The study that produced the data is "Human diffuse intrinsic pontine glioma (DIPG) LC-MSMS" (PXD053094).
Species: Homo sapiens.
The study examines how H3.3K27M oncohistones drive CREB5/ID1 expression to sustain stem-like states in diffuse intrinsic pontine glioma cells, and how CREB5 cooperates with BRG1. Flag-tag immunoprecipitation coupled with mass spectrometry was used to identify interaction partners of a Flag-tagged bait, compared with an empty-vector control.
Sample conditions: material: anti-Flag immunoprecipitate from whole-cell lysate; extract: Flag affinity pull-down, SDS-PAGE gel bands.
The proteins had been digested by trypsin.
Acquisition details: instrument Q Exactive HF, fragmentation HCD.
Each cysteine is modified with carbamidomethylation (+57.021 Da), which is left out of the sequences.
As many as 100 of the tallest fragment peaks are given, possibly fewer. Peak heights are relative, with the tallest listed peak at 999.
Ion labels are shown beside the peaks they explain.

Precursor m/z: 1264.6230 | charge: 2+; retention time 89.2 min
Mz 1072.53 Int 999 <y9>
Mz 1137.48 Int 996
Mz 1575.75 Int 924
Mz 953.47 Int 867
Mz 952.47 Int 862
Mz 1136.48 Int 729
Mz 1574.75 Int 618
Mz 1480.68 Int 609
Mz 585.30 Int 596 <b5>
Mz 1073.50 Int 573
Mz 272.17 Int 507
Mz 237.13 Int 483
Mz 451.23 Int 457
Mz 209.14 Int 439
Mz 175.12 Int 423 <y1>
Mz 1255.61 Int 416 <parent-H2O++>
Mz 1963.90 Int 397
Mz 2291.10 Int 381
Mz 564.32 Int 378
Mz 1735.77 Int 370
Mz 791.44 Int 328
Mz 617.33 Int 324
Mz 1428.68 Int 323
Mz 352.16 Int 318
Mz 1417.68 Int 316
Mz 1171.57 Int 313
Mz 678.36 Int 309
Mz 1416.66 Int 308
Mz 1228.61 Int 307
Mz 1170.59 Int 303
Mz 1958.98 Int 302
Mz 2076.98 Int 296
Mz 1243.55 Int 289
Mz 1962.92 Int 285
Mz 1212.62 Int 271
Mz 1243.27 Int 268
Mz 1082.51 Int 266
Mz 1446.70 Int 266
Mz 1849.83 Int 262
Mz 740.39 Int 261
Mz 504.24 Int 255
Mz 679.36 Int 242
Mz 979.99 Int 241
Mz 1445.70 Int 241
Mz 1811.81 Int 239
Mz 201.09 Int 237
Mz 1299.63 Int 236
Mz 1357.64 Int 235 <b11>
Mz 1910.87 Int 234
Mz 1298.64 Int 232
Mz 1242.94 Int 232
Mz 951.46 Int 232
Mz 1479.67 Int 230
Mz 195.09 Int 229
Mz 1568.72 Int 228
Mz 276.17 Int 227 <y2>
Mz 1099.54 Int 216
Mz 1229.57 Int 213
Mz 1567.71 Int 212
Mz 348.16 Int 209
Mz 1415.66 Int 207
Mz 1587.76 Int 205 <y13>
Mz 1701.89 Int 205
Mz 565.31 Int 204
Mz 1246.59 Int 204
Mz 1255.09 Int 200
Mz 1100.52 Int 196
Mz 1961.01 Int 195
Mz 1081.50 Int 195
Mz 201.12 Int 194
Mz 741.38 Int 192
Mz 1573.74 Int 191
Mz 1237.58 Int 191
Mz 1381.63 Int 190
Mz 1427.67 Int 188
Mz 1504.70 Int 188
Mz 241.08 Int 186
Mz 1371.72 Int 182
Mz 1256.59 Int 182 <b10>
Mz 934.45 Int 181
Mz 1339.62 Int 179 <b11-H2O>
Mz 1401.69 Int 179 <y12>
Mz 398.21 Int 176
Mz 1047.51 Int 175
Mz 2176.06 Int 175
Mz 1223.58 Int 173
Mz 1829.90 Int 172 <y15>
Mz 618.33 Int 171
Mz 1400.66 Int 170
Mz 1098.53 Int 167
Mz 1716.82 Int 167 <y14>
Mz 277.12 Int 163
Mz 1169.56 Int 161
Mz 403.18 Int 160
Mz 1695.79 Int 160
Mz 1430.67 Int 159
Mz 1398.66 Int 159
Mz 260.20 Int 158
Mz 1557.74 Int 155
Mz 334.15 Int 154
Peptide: M(+15.99)PIINNLEWETVPNYLPPDTR
Chance of being right: 90%
Runners-up: -
Calculated monoisotopic mass: 2527.2417 Da | Precursor error: -4.1 ppm | Matched intensity: 13% | Bond coverage: 10 of 20 | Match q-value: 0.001 | From protein: rRNA methyltransferase 3, mitochondrial (MRM3, Q9HC36) | Species: Homo sapiens | Residues whose order the peaks leave open: M1-N5, P13-D19